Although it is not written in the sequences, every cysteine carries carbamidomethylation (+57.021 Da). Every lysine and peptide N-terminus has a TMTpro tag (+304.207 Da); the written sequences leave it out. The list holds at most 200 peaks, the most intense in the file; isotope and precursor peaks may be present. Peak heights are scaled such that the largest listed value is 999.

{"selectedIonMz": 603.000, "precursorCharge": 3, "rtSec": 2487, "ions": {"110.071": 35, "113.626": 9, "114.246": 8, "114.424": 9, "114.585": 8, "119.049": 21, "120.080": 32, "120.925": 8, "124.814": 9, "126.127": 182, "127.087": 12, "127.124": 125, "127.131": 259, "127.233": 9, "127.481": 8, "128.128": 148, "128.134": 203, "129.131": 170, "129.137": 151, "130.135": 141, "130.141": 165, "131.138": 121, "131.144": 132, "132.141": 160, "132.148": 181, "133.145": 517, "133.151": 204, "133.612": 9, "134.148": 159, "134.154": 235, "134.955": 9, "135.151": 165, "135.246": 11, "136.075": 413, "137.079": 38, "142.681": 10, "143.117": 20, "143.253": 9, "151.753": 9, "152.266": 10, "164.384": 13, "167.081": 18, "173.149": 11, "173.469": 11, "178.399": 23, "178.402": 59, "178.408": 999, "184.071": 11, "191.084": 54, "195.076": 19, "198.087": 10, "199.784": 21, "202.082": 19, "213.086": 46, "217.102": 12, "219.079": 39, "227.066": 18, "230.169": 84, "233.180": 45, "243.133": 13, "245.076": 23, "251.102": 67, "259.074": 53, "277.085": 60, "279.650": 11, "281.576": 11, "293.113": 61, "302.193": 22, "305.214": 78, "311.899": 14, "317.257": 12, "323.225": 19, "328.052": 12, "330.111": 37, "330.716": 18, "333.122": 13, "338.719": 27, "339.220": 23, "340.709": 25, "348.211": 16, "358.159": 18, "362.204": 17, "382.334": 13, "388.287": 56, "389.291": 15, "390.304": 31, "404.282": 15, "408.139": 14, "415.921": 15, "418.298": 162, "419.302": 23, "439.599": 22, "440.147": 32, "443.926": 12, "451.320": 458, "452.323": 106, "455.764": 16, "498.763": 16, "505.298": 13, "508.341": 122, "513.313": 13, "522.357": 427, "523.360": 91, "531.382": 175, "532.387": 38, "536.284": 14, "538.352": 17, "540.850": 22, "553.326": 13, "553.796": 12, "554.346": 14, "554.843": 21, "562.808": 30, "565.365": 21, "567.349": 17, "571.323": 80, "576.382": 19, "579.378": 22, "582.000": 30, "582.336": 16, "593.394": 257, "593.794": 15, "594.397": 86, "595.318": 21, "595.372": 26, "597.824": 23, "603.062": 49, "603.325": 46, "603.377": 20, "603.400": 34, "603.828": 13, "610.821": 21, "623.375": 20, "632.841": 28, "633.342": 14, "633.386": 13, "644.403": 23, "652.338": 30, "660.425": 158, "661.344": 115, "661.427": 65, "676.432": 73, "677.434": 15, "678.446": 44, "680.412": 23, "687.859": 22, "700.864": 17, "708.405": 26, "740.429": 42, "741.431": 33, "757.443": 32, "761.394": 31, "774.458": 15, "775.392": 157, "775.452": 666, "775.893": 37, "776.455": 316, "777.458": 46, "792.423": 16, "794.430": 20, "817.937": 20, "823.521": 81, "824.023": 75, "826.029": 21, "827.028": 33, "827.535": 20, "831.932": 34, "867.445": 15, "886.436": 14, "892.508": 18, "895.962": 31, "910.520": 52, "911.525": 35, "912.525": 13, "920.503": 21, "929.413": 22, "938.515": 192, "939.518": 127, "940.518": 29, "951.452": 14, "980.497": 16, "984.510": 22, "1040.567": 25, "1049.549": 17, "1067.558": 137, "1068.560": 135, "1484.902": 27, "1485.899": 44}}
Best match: LLEDYEM(ox)AAK - 99%
Formula: C68[13C]14H133N13[15N]4O25S
Intensity explained: 67%
Bonds covered: 9 of 9
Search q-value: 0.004
Protein match: N-alpha-acetyltransferase 15, NatA auxiliary subunit (NAA15, Q9BXJ9)
Organism: Homo sapiens
Peptide ends: one end was not made by the enzyme
Stretches of unproven order: none
Identified fragments: 126.13 = tag reporter, 127.12 = tag reporter, 127.13 = tag reporter, 128.13 = tag reporter, 128.13 = tag reporter, 129.13 = tag reporter, 129.14 = tag reporter, 130.14 = tag reporter, 130.14 = tag reporter, 131.14 = tag reporter, 131.14 = tag reporter, 132.14 = tag reporter, 132.15 = tag reporter, 133.15 = tag reporter, 133.15 = tag reporter, 134.15 = tag reporter, 134.15 = tag reporter, 135.15 = tag reporter, 136.08 = imm Y, 137.08 = imm Y isotope, 191.08 = int M(ox)A-CO, 219.08 = int M(ox)A, 227.07 = int ED-H2O, 243.13 = int LE, 245.08 = int ED, 259.07 = int EM(ox)-H2O, 277.09 = int EM(ox), 293.11 = int YE, 305.21 = intact tag, 358.16 = int LED, 362.20 = y4-NH3++, 390.30 = a1, 408.14 = int EDY, 418.30 = b1, 419.30 = b1 isotope, 440.15 = int YEM(ox), 451.32 = y1, 452.32 = y1 isotope, 522.36 = y2, 523.36 = y2 isotope, 531.38 = b2, 532.39 = b2 isotope, 593.39 = y3, 594.40 = y3 isotope, 660.43 = b3, 661.43 = b3 isotope, 676.43 = y4-CH4SO, 677.43 = y4-CH4SO isotope, 740.43 = y4, 741.43 = y4 isotope, 757.44 = b4-H2O, 775.45 = b4, 776.46 = b4 isotope, 777.46 = b4 2nd isotope, 910.52 = a5, 911.53 = a5 isotope, 912.53 = a5 2nd isotope, 920.50 = b5-H2O, 938.52 = b5, 939.52 = b5 isotope, 940.52 = b5 2nd isotope, 1049.55 = b6-H2O, 1067.56 = b6, 1068.56 = b6 isotope

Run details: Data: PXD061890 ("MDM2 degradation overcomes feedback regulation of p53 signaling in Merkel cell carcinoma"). The biological source of the sample is Homo sapiens. The proteins were cleaved with trypsin. MS/MS on Orbitrap Fusion Lumos, fragmentation by HCD.